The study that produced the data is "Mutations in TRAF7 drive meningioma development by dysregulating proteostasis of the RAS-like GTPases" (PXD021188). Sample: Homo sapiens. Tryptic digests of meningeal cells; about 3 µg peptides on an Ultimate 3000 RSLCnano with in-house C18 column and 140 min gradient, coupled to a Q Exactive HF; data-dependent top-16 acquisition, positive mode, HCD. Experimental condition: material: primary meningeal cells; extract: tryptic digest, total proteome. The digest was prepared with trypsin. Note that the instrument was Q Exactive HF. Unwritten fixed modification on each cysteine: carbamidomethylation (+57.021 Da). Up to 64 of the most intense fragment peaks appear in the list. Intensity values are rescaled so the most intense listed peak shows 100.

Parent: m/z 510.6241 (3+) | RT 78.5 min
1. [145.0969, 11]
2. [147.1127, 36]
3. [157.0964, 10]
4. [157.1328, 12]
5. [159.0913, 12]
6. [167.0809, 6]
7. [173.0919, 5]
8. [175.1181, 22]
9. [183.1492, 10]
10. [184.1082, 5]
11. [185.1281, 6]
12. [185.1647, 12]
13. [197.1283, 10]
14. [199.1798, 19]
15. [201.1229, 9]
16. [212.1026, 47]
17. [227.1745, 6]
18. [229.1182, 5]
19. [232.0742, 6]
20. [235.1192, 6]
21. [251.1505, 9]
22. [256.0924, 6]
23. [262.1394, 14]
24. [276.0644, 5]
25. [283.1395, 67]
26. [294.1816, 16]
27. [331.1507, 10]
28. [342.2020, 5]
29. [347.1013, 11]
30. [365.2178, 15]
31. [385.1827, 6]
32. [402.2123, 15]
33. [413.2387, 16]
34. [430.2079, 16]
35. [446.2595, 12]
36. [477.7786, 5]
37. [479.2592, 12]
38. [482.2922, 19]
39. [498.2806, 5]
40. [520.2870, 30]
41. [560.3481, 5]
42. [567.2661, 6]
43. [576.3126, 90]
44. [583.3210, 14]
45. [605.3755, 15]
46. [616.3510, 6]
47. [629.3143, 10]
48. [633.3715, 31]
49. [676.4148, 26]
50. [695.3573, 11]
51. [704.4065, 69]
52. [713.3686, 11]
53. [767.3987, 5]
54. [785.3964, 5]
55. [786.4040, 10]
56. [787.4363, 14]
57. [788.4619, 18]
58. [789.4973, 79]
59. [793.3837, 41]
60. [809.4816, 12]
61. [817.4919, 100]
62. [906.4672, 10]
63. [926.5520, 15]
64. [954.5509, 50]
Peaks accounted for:
147.1127  y_1+ +K
294.1816  y_2+ +F
365.2178  y_3+ +A
479.2592  y_4+ +N
576.3126  y_5+ +P
713.3686  y_6+ +H
520.2870  b_4+
633.3715  b_5+ +L
704.4065  b_6+ +A
817.4919  b_7+ +L
954.5509  b_8+ +H
477.7786  b_8++
583.3210  b_10++ +PN
605.3755  a_5+
676.4148  a_6+
789.4973  a_7+
926.5520  a_8+
157.1328  internal LA-CO
184.1082  internal PN-CO
185.1281  internal LA
201.1229  internal SL
212.1026  internal PN
235.1192  internal HP
251.1505  internal LH
283.1395  internal PNA
430.2079  internal PNAF
Suggested sequence: RLYSLALHPNAFK
Match confidence: firm
Also possible: none close
Modifications: none
Elemental formula: C72H112N20O17
Explained intensity: 66%
Bonds covered: 9 of 12
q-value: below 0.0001